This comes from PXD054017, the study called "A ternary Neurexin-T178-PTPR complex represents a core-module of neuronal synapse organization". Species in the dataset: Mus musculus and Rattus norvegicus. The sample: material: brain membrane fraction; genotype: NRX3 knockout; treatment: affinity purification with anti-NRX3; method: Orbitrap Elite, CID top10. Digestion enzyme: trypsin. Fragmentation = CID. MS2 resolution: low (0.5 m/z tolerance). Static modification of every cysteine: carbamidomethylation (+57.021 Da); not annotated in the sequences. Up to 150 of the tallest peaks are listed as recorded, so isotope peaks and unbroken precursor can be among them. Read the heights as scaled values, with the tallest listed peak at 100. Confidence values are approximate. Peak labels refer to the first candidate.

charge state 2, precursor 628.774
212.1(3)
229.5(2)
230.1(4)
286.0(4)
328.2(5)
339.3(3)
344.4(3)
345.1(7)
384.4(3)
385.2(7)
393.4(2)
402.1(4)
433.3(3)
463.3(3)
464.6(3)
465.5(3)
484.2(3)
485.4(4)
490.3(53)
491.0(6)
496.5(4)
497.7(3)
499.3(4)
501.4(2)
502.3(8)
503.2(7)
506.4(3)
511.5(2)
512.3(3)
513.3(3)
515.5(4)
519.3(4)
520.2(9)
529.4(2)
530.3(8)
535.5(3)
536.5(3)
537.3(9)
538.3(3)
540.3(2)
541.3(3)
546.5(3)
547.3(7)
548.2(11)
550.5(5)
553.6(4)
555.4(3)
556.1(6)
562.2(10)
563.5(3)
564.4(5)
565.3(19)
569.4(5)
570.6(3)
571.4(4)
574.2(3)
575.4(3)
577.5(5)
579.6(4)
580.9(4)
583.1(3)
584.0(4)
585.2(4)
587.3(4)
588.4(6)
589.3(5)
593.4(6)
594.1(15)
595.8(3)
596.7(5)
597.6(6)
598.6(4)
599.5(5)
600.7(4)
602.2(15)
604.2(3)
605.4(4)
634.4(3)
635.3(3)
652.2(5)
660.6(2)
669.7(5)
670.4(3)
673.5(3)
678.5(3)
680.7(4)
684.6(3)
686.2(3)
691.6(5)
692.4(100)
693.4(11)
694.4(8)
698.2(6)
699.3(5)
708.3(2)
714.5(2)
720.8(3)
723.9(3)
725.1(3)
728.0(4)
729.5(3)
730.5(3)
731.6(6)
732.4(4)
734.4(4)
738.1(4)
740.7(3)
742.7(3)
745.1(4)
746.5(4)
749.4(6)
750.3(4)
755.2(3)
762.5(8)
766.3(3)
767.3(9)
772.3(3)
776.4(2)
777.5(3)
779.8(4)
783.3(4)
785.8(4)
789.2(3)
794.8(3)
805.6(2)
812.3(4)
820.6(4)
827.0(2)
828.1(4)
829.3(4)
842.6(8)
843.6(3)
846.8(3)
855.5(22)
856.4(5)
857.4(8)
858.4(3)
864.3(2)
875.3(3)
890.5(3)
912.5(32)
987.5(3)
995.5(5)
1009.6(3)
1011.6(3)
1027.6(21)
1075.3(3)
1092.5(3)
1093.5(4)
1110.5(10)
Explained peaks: 393.4 y3 | 490.3 y4 | 692.4 y6 | 855.5 y7 | 912.5 y8 | 1027.6 y9 | 230.1 b2 | 345.1 b3 | 402.1 b4 | 565.3 b5 | 652.2 b6 | 767.3 b7 | 864.3 b8 | 1110.5 b10 | 587.3 y5-H2O | 212.1 b2-H2O | 328.2 b3-NH3 | 385.2 b4-NH3 | 548.2 b5-NH3 | 1092.5 b10-H2O | 1093.5 b10-NH3 | 537.3 a5 | 693.4 y6 13C | 856.4 y7 13C
Peptide candidates: {"DNN[+0.9840]GYSDPFVK": 0.98}
Calculated mass: 1255.5357 Da
Matched intensity: 41%
Bond coverage: 8 of 10
Measured neutral mass: 1255.533 Da